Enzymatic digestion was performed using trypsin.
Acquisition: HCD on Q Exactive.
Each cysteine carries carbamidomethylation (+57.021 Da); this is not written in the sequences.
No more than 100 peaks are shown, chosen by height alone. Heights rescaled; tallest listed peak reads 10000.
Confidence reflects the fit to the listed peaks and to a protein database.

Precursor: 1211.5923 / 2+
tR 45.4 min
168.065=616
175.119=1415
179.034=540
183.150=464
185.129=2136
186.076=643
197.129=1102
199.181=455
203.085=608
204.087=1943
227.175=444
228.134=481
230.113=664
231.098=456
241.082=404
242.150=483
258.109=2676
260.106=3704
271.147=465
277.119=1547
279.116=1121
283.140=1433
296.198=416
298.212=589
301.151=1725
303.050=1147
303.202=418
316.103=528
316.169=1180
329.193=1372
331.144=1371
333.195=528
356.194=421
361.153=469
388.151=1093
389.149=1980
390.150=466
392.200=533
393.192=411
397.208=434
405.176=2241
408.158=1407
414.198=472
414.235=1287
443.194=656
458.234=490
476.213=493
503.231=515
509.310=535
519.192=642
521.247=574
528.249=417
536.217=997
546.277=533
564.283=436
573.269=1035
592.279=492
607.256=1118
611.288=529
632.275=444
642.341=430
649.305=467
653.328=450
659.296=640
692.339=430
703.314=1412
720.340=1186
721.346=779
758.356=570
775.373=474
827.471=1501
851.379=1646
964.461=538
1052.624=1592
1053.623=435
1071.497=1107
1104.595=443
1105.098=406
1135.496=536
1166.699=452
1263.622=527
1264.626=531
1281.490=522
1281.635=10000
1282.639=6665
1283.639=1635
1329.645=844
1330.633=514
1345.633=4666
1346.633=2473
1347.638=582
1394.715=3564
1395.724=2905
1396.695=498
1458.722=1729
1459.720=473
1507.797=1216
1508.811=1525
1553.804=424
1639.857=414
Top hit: LAMQEFMILPIGASNFHEAM(+15.99)R
Assignment confidence: 99%
Modifications: oxidation on M20; Formula: C107H168N28O30S3; Explained intensity: 48%; Bonds covered: 11 of 20; Precursor neutral mass: 2421.170 Da; Stretches of unproven order: L1-A2, Q4-E5, P10-I11, G12-F16, H17-E18, A19-M20
Assigned peaks: y1 = 175.119, b2 = 185.129, b3 = 316.169, y3-CH4SO = 329.193, y3 = 393.192, y4-CH4SO = 458.234, b5 = 573.269, y5 = 659.296, a6 = 692.339, b6-NH3 = 703.314, b6 = 720.340, b6 iso1 = 721.346, b7 = 851.379, b8 = 964.461, y10-CH4SO = 1071.497, y10 = 1135.496, y12-CH4SO = 1281.635, y12-CH4SO iso1 = 1282.639, y12-CH4SO iso2 = 1283.639, y12 = 1345.633, y12 iso1 = 1346.633, y12 iso2 = 1347.638, y13-CH4SO = 1394.715, y13-CH4SO iso1 = 1395.724, y13 = 1458.722, y13 iso1 = 1459.720, y14-CH4SO = 1507.797, y14-CH4SO iso1 = 1508.811